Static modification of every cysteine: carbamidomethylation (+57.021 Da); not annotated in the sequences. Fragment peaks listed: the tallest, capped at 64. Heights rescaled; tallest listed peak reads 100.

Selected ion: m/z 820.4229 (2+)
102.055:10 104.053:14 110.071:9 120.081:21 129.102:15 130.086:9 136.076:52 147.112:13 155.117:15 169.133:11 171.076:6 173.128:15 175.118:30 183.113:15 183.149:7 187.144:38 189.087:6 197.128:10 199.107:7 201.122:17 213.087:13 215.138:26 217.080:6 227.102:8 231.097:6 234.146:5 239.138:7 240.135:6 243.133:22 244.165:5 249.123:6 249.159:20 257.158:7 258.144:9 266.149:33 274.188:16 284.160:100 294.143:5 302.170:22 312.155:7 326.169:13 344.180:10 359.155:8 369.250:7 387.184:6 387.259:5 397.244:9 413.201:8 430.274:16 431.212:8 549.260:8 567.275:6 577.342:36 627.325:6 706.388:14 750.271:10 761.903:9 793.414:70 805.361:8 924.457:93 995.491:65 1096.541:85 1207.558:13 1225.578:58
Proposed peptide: LSTLETAMSEFGVVR (99%)
Modifications: none; Precursor mass error: +1.5 ppm; Matched intensity: 73%; Cleavages seen: 12 of 14; Order not fixed by the main ion series: L1-S2, G12-V13
Peak assignments:
y1	175.118
y2	274.188
y4	430.274
y5	577.342
y6	706.388
y7	793.414
y8	924.457
y9	995.491
y10	1096.541
y11	1225.578
b2	201.122
b3	302.170
y2-NH3	257.158
y11-H2O	1207.558
b2-H2O	183.113
b3-H2O	284.160
b4-H2O	397.244
b6-H2O	627.325
a2	173.128
int. ST-H2O	171.076
int. TL-CO	187.144
int. ST	189.087
int. TL-H2O	197.128
int. ET-H2O	213.087
int. TL	215.138
int. SE	217.080
int. ET	231.097
int. LE	243.133
int. TLE-H2O	326.169
int. TLE	344.180
int. STLE	431.212
immonium E	102.055
immonium M	104.053
immonium F	120.081

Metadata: Proteins were proteolysed with trypsin. The experiment used Q Exactive as its mass spectrometer. Processing: isotope clusters collapsed and converted to charge 1; other peaks left as measured.